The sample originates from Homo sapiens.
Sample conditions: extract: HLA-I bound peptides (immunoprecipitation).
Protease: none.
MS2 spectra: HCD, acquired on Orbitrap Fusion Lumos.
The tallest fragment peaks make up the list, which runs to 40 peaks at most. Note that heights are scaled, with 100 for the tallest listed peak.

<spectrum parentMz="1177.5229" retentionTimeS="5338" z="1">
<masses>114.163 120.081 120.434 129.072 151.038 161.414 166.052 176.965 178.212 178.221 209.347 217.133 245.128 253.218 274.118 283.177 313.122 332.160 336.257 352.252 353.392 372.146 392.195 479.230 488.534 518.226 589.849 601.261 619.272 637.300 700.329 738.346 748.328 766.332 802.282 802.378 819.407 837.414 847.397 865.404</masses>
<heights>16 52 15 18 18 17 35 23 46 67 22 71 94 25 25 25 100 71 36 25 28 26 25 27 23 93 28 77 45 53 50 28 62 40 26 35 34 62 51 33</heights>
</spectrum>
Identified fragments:
ion	m/z
y1	166.052
y2	313.122
b2	245.128
b3	392.195
b4	479.230
b7	766.332
b8	865.404
b7-H2O	748.328
b8-H2O	847.397
a2	217.133
a7	738.346
a8	837.414
int. PFS	332.160
int. PFSGE	518.226
int. PFSGET	619.272
imm(F)	120.081
Top candidate: FPFSGETVFM(ox) [98%]
PTMs: oxidation on M10; Molecular formula: C56H76N10O16S; Calculated mass: 1176.5161 Da; Error: -0.4 ppm; Bonds covered: 6 of 9; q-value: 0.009; From protein: Coagulation factor VIII (F8, P00451); Organism: Homo sapiens; Neutral mass: 1176.516 Da; Residues whose order the peaks leave open: F1-P2, G5-T7